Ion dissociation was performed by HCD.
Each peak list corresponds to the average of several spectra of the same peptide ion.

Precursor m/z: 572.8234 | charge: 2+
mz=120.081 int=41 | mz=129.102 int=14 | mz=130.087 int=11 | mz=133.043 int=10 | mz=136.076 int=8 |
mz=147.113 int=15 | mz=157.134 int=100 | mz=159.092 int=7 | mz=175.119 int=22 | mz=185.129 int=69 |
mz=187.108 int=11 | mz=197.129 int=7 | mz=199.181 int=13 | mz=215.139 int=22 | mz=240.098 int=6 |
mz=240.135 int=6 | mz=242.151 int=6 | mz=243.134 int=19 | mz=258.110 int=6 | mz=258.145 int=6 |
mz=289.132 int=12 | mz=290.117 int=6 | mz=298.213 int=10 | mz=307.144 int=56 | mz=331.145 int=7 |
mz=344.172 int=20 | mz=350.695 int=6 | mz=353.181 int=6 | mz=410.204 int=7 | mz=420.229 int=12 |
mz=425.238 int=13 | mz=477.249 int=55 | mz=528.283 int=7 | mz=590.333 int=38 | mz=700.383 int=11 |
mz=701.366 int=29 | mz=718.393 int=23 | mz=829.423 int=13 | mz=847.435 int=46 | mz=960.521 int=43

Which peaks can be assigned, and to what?
147.113,y1
307.144,y2
420.229,y3
477.249,y4
590.333,y5
718.393,y6
847.435,y7
960.521,y8
185.129,b2
298.213,b3
129.102,y1-H2O
130.087,y1-NH3
289.132,y2-H2O
290.117,y2-NH3
701.366,y6-NH3
829.423,y7-H2O
157.134,a2
215.139,internal-LE-CO
240.098,internal-EQ-H2O
242.151,internal-QL
243.134,internal-LE
258.110,internal-EQ
331.145,internal-GLC(+57.02)
133.043,immonium C(cam)

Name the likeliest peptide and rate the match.
ALLEQLGLC(+57.02)K (99%)